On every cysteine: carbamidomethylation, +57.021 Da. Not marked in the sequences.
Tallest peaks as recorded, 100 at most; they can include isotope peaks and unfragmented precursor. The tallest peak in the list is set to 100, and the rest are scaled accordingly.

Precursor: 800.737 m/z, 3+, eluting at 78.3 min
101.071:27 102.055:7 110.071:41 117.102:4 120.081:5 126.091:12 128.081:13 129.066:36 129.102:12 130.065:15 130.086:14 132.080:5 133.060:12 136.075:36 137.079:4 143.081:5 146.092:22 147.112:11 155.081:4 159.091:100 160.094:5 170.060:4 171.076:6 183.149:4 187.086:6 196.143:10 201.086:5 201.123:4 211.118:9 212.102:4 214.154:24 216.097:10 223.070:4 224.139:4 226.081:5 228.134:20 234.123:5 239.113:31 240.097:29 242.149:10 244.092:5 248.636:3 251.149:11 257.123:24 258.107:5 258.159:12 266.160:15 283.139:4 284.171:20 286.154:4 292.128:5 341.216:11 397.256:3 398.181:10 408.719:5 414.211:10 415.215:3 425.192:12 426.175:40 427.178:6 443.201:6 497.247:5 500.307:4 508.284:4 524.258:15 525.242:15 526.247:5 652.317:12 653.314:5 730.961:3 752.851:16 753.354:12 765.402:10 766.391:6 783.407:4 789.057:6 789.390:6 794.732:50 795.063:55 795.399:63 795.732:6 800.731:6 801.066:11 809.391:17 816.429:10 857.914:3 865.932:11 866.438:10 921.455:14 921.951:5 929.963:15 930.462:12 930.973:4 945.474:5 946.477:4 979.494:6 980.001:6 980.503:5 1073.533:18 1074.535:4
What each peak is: y1 (147.112), y2 (284.171), y3 (397.256), y6 (816.429), y6++ (408.719), y7 (945.474), y9 (1073.533), y13++ (752.851), y14++ (809.391), y15++ (865.932), y16++ (929.963), y17++ (979.494), b2 (257.123), b3 (443.201), b6 (783.407), y1-H2O (129.102), y1-NH3 (130.086), y2-H2O (266.160), y4-NH3 (508.284), y16-NH3++ (921.455), b2-H2O (239.113), b2-NH3 (240.097), b3-H2O (425.192), b3-NH3 (426.175), b4-H2O (524.258), b4-NH3 (525.242), b5-H2O (652.317), b6-H2O (765.402), b6-NH3 (766.391), a1 (101.071), parent-H2O+++ (794.732), parent+++ (800.731), GA internal (129.066), AE internal (201.086), IS internal (201.123), QL-CO internal (214.154), TN internal (216.097), NE-H2O internal (226.081), VQ internal (228.134), QL internal (242.149), NE internal (244.092), LH internal (251.149), EGA internal (258.107), WV-CO internal (258.159), WV internal (286.154), YQ internal (292.128), VQL internal (341.216), QWV internal (414.211), imm. E (102.055), imm. H (110.071), imm. Y (136.075), imm. W (159.091), imm. Y 13C (137.079), imm. W 13C (160.094), QWV internal 13C (415.215), b3-NH3 13C (427.178), b4-NH3 13C (526.247), y13++ 13C (753.354), parent-H2O+++ 13C (795.063), parent-H2O+++ 13C2 (795.399), parent-H2O+++ 13C3 (795.732), parent+++ 13C (801.066), y15++ 13C (866.438), y16-NH3++ 13C (921.951), y16++ 13C (930.462), y7 13C (946.477), y17++ 13C (980.001), y17++ 13C2 (980.503), y9 13C (1074.535)
First choice: QQWVQLISTNEGAEYQQLHK (0.99)
Molecular formula: C106H162N30O34
Calculated monoisotopic mass: 2399.1870 Da
Bond coverage: 12 of 19
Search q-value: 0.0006
Organism: Brugia malayi
Observed mass: 2399.189 Da
Order not shown by the fragments: S8-E11, G12-A13, Y15-Q17

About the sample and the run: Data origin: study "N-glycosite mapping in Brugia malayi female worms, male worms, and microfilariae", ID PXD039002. Sampled organism(s): Brugia malayi. Recorded for this sample: material: whole worms; time: adult female; treatment: PNGase F deglycosylation in 18O water; extract: total tryptic peptides (no enrichment). Protease: trypsin. For these measurements the instrument was Q Exactive and fragmentation was done by HCD.